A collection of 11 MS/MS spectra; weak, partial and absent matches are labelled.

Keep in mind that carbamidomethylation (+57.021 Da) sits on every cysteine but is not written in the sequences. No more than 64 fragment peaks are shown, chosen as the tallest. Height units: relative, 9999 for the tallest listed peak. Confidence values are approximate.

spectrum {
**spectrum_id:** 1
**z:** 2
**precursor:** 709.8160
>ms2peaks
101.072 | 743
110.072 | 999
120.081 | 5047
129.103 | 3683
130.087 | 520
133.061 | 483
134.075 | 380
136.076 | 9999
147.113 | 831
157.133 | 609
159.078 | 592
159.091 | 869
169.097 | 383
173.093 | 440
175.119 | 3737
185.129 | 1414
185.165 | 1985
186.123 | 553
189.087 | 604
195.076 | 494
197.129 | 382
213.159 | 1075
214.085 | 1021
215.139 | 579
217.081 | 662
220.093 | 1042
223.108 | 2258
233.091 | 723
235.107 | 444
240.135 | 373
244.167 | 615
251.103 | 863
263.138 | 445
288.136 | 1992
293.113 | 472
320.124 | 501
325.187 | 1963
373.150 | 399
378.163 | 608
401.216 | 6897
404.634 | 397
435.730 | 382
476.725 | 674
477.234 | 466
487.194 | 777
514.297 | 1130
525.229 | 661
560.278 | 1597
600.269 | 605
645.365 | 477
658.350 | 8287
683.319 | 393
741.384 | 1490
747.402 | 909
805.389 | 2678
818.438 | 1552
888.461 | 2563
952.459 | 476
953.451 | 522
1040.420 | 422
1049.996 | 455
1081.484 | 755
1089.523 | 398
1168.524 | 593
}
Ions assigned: y1 +R = 175.119, y3 +PE = 401.216, y4 +L = 514.297, y6 +GS = 658.350, y7 +M[Oxidation] = 805.389, y8 +F = 952.459, y8 2+ = 476.725, y9 +E = 1081.484, y10 +S = 1168.524, b2 +YS = 251.103, y7-CH4SO = 741.384, y8-CH4SO = 888.461, b2-H2O = 233.091, b3-H2O = 320.124, a2 = 223.108, int SE-CO = 189.087, int SE = 217.081, imm. F = 120.081, imm. Y = 136.076
ID: YSSEFM[Oxidation]GSLPER (99%)
Chemical formula: C61H91N15O22S; Matched intensity: 58%; Bond coverage: 8 of 11; Stretches of unproven order: Y1-S2, G7-S8, P10-E11

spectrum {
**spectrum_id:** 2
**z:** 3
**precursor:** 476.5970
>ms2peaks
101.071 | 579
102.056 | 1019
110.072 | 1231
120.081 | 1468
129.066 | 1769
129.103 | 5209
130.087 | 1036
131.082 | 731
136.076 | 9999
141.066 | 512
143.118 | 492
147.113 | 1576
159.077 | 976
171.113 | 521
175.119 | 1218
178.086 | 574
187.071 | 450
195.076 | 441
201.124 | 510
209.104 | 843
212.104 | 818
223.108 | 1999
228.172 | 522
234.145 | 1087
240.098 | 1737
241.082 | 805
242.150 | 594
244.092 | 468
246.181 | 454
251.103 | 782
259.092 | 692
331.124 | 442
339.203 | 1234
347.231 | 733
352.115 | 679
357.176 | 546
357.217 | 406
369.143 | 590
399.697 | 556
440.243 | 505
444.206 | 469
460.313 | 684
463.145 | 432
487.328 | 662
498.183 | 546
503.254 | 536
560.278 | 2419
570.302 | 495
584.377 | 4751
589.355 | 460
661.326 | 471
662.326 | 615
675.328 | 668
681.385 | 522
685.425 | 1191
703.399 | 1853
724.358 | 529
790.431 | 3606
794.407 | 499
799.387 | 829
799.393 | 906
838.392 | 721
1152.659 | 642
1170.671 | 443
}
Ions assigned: y1 +K = 147.113, y2 +V = 246.181, y4 +LQ = 487.328, y5 +P = 584.377, y6 +T = 685.425, y10 = 1170.671, y1-H2O = 129.103, y1-NH3 = 130.087, y2-H2O = 228.172, y3-NH3 = 357.217, y10-H2O = 1152.659, b2-H2O = 240.098, b2-NH3 = 241.082, b3-H2O = 369.143, b4-H2O = 498.183, a1 = 102.056, int PLQ = 339.203, imm. Q = 101.071
ID: EQEEVKTPLQVK (99%)
Chemical formula: C62H106N16O22; Matched intensity: 33%; Bond coverage: 6 of 11; Stretches of unproven order: E1-Q2, E3-K6, L9-Q10

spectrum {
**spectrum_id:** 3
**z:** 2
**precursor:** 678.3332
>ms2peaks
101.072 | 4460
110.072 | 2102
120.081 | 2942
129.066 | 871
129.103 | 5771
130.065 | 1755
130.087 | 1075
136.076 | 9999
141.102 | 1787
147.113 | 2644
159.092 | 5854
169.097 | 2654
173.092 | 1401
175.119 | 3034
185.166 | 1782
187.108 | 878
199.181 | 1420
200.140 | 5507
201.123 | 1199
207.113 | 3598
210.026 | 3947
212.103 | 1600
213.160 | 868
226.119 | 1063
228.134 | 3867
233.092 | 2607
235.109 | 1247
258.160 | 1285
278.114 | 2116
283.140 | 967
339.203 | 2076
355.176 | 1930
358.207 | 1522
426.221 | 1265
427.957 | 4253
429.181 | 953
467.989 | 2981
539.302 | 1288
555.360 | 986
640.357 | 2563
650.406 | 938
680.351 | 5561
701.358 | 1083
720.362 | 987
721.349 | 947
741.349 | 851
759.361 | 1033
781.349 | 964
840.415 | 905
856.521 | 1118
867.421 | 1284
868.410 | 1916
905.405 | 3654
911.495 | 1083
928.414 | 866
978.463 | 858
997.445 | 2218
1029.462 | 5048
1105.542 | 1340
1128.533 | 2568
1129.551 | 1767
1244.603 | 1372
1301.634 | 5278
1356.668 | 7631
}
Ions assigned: y1 +R = 175.119, y6 = 781.349, y7 +F = 928.414, y8 +T = 1029.462, y9 +V = 1128.533, b2 +NI = 228.134, b7 = 867.421, b6-NH3 = 721.349, b8-H2O = 978.463, a2 = 200.140, imm. Q = 101.072, imm. F = 120.081, imm. Y = 136.076
ID: NIVTFYEEGQR (99%)
Chemical formula: C60H90N16O20; Matched intensity: 28%; Bond coverage: 6 of 10; Stretches of unproven order: N1-I2, Y6-E7, E8-Q10

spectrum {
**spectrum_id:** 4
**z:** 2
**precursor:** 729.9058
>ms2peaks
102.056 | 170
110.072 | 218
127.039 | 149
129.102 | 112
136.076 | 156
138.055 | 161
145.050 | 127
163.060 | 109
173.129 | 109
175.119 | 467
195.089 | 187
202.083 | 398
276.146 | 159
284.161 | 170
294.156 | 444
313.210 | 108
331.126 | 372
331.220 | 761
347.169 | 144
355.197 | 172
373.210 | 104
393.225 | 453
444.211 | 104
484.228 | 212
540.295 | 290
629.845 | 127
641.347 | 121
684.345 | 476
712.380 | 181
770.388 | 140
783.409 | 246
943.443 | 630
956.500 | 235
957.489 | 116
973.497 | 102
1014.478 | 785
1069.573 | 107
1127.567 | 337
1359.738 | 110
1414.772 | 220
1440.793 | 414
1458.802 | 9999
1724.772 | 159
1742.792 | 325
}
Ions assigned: y1 +R = 175.119, y2 +R = 331.220, y11 2+ = 629.845, y12 +T = 1359.738, b4 = 373.210, y2-H2O = 313.210, y6-NH3 = 770.388, y8-NH3 = 956.500, y9-NH3 = 1069.573, b3-H2O = 284.161, b4-H2O = 355.197, a2 = 173.129, parent = 1458.802
ID: VTTALSVNVQDRR (90%)
Chemical formula: C60H107N21O21; Matched intensity: 61%; Bond coverage: 5 of 12; Stretches of unproven order: T3-A4, L5-D11

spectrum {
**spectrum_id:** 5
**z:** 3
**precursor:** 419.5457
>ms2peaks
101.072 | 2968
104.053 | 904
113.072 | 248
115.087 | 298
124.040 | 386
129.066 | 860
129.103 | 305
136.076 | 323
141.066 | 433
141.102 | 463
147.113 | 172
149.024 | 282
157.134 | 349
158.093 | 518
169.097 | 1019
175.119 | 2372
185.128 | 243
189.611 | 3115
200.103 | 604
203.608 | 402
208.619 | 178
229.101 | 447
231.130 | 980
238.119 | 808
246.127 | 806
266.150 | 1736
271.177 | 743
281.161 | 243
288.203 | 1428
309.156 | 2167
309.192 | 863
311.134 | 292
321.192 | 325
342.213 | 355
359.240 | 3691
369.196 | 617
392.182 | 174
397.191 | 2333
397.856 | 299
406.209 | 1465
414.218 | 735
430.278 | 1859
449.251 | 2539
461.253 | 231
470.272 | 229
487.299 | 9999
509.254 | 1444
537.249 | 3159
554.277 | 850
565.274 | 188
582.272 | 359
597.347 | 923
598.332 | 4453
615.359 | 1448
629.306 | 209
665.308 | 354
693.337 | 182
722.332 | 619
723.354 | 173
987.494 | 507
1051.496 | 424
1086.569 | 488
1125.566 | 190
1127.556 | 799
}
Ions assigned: y1 +R = 175.119, y3 +IA = 359.240, y4 +A = 430.278, y5 +G = 487.299, y1-NH3 = 158.093, y3-NH3 = 342.213, y5-NH3 = 470.272, imm. M = 104.053
ID: M[Oxidation]SVTTSFGAIAR (70%); else M[Oxidation]SVTTSFGAAIR (10%)
The order of two neighbouring residues is in doubt.

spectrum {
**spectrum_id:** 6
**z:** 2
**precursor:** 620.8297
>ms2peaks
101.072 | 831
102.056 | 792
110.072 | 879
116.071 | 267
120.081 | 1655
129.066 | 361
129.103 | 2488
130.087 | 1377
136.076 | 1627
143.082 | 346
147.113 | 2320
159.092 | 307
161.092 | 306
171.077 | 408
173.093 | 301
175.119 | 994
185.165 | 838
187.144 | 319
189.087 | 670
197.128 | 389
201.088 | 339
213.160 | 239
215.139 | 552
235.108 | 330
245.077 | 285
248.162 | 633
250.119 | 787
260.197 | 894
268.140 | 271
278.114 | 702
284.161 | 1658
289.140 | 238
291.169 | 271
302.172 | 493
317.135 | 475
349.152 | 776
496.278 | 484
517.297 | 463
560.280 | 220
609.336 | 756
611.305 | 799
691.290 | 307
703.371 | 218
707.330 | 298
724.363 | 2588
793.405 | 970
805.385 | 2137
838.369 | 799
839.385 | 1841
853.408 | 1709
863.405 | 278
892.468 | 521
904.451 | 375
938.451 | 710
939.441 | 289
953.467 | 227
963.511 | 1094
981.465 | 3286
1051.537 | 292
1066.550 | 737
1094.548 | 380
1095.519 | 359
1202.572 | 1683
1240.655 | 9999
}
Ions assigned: y1 +K = 147.113, y2 +I = 260.197, y4 +EQ = 517.297, b2 +[Gln->pyro-Glu]-QR = 268.140, b5 +EIV = 609.336, b6 +D = 724.363, b7 +E = 853.408, b8 +Q = 981.465, b9 +I = 1094.548, y1-H2O = 129.103, y1-NH3 = 130.087, b6-NH3 = 707.330, a8 = 953.467, a9 = 1066.550, parent = 1240.655, imm. Q = 101.072, imm. E = 102.056
ID: [Gln->pyro-Glu]-QREIVDEQIK (99%)
Chemical formula: C53H89N15O19; Matched intensity: 49%; Bond coverage: 6 of 9; Stretches of unproven order: Q1-R2, E3-V5

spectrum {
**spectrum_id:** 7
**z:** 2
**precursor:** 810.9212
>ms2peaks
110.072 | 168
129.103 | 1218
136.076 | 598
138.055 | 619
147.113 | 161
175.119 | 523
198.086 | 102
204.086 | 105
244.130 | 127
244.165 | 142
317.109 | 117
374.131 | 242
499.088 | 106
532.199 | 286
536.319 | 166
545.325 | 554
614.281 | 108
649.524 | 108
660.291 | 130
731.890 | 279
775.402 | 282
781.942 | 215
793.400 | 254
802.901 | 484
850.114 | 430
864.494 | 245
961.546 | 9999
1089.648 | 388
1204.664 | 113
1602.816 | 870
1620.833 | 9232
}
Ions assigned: y1 +R = 175.119, y4 +FLT = 536.319, y8 = 864.494, y9 +P = 961.546, y10 +K = 1089.648, y10 2+ = 545.325, y11 +D = 1204.664, y14 2+ +GSN = 731.890, y15 2+ +S = 775.402, b6 = 532.199, b7 +K = 660.291, b3-H2O = 198.086, parent = 1620.833, int DK = 244.130, int SND = 317.109, int GSND = 374.131
ID: ASGSNDKPGSALFLTR (99%)
Chemical formula: C69H113N21O24; Matched intensity: 80%; Bond coverage: 8 of 15; Stretches of unproven order: G3-N5, G9-L12, F13-T15

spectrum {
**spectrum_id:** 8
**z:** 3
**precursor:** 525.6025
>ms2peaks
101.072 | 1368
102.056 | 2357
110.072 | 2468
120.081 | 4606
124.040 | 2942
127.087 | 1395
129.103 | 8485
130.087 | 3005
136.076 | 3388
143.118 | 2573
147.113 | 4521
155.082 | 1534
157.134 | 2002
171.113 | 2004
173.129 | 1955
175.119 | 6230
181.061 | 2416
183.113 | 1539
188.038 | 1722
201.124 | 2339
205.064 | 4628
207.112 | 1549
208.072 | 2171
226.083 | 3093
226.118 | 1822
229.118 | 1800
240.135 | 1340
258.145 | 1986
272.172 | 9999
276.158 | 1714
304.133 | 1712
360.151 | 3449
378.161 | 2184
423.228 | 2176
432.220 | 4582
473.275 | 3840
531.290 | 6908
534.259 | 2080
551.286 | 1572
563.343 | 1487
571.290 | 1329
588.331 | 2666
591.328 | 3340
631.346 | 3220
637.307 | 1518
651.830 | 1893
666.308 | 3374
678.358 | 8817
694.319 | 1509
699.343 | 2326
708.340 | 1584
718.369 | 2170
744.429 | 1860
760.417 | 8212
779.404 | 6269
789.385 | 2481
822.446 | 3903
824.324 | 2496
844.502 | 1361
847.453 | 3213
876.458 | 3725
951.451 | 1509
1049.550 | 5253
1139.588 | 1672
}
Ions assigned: y1 +R = 175.119, y3 +QE = 432.220, y4 +V = 531.290, y5 +F = 678.358, y6 +T = 779.404, y7 +P = 876.458, b5 = 571.290, b7 +AG = 699.343, b2-NH3 = 226.118, imm. Q = 101.072, imm. E = 102.056, imm. F = 120.081
ID: NKQEAAGPTFVQER (99%)
Chemical formula: C67H107N21O23; Matched intensity: 26%; Bond coverage: 7 of 13; Stretches of unproven order: N1-A5, A6-G7, Q12-E13

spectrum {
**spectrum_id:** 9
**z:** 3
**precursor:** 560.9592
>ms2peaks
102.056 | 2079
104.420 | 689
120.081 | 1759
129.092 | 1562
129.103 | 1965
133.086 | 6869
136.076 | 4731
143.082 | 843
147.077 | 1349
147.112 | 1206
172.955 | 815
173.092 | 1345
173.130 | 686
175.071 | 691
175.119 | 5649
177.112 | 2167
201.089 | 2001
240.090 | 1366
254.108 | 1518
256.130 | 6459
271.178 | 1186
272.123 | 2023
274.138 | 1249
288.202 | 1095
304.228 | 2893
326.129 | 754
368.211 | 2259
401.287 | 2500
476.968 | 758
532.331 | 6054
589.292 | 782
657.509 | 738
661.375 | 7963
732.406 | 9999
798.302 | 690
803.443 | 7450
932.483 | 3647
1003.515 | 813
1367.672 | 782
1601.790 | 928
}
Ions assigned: y1 +R = 175.119, y2 +L = 288.202, y3 +I = 401.287, y4 +M = 532.331, y5 +E = 661.375, y6 +A = 732.406, y7 +A = 803.443, y8 +E = 932.483, y9 +A = 1003.515, b2 +SS = 175.071, b3 +V = 274.138, y2-NH3 = 271.178, b3-H2O = 256.130, b6-H2O = 589.292, a2 = 147.077, int AA = 143.082, int AE-CO = 173.092, int AE = 201.089, int AAE = 272.123, imm. E = 102.056, imm. Y = 136.076
ID: SSVLGYAAEAAEMILR (99%)
Chemical formula: C73H121N19O24S; Matched intensity: 70%; Bond coverage: 11 of 15; Stretches of unproven order: L4-A7

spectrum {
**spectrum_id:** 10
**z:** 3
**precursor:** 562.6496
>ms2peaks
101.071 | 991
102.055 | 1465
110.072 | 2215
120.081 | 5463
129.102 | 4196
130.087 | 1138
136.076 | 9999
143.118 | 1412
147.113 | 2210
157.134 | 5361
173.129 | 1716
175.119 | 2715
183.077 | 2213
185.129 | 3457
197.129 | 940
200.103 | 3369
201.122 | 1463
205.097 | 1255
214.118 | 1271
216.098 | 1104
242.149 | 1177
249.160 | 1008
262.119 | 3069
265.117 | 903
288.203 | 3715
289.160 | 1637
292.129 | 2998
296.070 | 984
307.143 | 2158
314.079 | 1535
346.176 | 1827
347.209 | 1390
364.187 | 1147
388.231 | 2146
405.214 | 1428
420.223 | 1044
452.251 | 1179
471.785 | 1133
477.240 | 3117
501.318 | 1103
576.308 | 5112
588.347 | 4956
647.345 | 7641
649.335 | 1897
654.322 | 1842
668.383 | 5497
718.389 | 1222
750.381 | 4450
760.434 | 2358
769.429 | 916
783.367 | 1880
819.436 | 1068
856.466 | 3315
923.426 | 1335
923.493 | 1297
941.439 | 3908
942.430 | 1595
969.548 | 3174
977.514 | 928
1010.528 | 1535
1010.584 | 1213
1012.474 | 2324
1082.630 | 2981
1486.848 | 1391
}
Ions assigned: y1 +R = 175.119, y6 = 668.383, y7 +T = 769.429, y8 +S = 856.466, y9 +L = 969.548, y10 +I = 1082.630, y13 +YQI = 1486.848, b2 +AQ = 200.103, y8-NH3 2+ = 420.223, b2-NH3 = 183.077, int YQI = 405.214, imm. Q = 101.071, imm. Y = 136.076
ID: AQYQIILSTPGKNPR (99%)
Chemical formula: C75H124N22O22; Matched intensity: 26%; Bond coverage: 7 of 14; Stretches of unproven order: A1-Q2, Y3-I5, P10-P14

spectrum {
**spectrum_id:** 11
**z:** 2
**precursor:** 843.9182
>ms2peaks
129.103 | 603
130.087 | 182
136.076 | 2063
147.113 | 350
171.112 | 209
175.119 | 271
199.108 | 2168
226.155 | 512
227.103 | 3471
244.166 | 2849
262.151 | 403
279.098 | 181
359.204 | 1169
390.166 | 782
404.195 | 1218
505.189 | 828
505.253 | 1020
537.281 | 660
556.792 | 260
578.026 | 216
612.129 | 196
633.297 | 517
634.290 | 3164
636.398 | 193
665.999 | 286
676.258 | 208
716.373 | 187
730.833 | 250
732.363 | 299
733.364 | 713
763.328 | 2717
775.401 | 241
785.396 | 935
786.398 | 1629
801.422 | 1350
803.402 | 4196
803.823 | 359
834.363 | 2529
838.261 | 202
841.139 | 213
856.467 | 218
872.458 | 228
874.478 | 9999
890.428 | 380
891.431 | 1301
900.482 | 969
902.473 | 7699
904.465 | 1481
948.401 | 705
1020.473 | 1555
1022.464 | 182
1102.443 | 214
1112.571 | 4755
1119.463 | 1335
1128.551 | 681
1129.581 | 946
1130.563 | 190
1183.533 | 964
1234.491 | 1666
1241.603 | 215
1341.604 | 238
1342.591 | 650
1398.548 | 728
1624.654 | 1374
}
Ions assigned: y1 +R = 175.119, y8 = 801.422, y9 +V = 900.482, y11 +PD = 1112.571, y11 2+ = 556.792, y12 +E = 1241.603, b2 +LG = 171.112, b12-NH3 = 1183.533
ID: LGSSTEPDVGQEGAALR (90%)
Chemical formula: C69H115N21O28; Matched intensity: 11%; Bond coverage: 6 of 16; Stretches of unproven order: L1-G2, S3-T5, P7-D8, G10-L16

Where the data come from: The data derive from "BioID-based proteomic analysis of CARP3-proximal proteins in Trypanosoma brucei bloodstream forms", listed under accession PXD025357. Organism: Trypanosoma brucei. The sample was digested using trypsin. The instrument in this experiment was Q Exactive. Charge deconvolution was applied to those fragments whose charge was readable.